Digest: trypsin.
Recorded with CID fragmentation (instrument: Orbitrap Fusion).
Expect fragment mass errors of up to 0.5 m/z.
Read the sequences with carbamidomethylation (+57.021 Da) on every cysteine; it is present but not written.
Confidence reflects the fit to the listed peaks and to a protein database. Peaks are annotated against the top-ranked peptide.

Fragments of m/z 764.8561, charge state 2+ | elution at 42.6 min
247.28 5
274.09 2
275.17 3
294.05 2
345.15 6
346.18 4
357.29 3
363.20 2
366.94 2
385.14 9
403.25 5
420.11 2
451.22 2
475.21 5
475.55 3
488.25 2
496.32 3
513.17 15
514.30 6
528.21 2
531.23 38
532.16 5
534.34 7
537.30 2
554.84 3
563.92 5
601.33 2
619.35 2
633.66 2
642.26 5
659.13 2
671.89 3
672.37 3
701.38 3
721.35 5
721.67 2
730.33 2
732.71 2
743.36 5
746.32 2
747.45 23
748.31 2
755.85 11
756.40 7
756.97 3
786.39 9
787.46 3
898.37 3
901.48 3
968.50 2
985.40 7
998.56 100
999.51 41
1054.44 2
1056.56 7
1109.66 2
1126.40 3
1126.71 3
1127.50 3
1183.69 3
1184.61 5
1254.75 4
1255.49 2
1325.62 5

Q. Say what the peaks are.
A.
275.17,y(3)
475.21,y(5)
786.39,y(8)
901.48,y(9)
998.56,y(10)
1126.71,y(11)
563.92,y(11) 2+
671.89,y(13) 2+
274.09,b(3)
403.25,b(4)
531.23,b(5)
743.36,b(7)
1054.44,b(10)
1183.69,b(11)
1254.75,b(12)
385.14,b(4)-H2O
513.17,b(5)-H2O
755.85,prec-H2O 2+
532.16,b(5) isotope
787.46,y(8) isotope
999.51,y(10) isotope

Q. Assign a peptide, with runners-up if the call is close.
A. {"ADSEQPDPTLEAAGK": "99%"}

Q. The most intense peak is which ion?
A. m/z 998.56 is due to y(10), that is, the last 10 residues (PDPTLEAAGK), charge 1+.